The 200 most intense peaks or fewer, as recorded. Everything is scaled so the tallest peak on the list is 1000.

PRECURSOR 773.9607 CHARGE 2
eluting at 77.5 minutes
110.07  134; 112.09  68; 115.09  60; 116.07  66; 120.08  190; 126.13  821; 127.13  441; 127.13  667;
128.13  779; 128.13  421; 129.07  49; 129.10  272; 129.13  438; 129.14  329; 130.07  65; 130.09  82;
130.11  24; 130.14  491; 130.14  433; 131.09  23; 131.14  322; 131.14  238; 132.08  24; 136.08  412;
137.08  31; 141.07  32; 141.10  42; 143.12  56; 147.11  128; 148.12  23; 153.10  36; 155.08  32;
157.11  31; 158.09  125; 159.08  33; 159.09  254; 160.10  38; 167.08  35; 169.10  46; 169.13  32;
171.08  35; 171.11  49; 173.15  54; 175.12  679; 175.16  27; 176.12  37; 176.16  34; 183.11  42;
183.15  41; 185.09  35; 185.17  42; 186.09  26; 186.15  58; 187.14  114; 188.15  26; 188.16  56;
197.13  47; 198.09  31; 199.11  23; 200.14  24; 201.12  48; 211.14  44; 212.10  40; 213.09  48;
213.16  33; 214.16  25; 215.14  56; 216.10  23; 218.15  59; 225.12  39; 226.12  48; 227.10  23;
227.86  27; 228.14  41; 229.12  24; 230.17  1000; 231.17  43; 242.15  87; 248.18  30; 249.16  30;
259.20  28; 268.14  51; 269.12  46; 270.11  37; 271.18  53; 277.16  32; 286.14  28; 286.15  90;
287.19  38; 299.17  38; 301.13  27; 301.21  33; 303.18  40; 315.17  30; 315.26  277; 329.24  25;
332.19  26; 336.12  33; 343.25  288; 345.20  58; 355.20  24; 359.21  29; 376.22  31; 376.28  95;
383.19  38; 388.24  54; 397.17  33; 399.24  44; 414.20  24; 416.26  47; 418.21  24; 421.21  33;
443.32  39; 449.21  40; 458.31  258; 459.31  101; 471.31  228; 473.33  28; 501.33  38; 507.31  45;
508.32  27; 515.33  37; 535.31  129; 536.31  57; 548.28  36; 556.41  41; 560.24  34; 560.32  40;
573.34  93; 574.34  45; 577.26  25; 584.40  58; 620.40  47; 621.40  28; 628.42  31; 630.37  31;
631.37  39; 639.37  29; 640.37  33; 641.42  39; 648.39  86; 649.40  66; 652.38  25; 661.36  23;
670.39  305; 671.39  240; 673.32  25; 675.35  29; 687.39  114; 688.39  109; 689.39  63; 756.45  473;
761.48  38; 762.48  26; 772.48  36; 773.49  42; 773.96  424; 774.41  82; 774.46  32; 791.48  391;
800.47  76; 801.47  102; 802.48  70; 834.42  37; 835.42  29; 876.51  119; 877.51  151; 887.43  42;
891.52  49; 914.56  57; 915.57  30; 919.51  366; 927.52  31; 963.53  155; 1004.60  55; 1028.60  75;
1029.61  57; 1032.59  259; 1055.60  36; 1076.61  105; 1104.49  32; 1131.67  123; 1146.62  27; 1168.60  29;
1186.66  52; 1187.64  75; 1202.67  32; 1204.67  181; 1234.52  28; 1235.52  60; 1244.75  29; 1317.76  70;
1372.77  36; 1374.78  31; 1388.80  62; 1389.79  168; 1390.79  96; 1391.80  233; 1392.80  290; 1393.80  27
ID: (+229.16)-IQLGDYIVIQR
Confidence in the match: 99%
Could also be: none
Chemical formula: C68[13C]4H120N17[15N]O19 | Mass error: -0.9 ppm | Share of listed intensity explained: 60% | Bonds covered: 10 of 10 | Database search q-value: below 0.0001 | Organism: Drosophila melanogaster | Order not fixed by the main ion series: none
Fragment annotation: 230.17 cleaved tag, 126.13 tag reporter, 128.13 tag reporter, 175.12 y1, 127.13 tag reporter, 130.14 tag reporter, 756.45 b5, 127.13 tag reporter, 129.13 tag reporter, 130.14 tag reporter, 773.96 prec++, 128.13 tag reporter, 136.08 imm Y, 791.48 y6, 919.51 b6, 129.14 tag reporter, 131.14 tag reporter, 343.25 b1, 315.26 a1, 1032.59 b7, 131.14 tag reporter, 471.31 b2, 1204.67 y10, 963.53 y8, 158.09 y1-NH3, 1131.67 b8, 1076.61 y9, 286.15 y2-NH3, 242.15 QL internal, 1187.64 y10-NH3, 112.09 imm R-NH3, 584.40 b3, 143.12 LG-CO internal, 1004.60 a7, 1186.66 y10-H2O, 171.11 LG internal, 891.52 a6, 416.26 y3, 399.24 y3-NH3, 231.17 cleaved tag isotope, 185.17 IV-CO internal, 556.41 a3, 449.21 LGDY internal, 303.18 y2, 443.32 a2, 641.42 b4, 299.17 QLG internal, 515.33 y4, 176.12 y1 isotope, 213.16 IV internal, 336.12 GDY internal, 277.16 YI internal, 774.46 prec++ isotope, 628.42 y5, 376.22 YIV internal, 137.08 imm Y isotope, 157.11 y1-H2O, 249.16 YI-CO internal, 1244.75 b9, 286.14 LGD internal, 214.16 QL-CO internal, 414.20 QLGD internal

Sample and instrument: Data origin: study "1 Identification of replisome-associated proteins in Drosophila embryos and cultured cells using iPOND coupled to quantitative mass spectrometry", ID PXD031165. In terms of species, the sample is from Drosophila melanogaster. Experimental condition: extract: iPOND streptavidin pull-down of EdU-labelled nascent chromatin; multiplexed conditions: EdU pulse and thymidine chase replicates. Proteins were digested with trypsin. The technique used to fragment the peptides was HCD.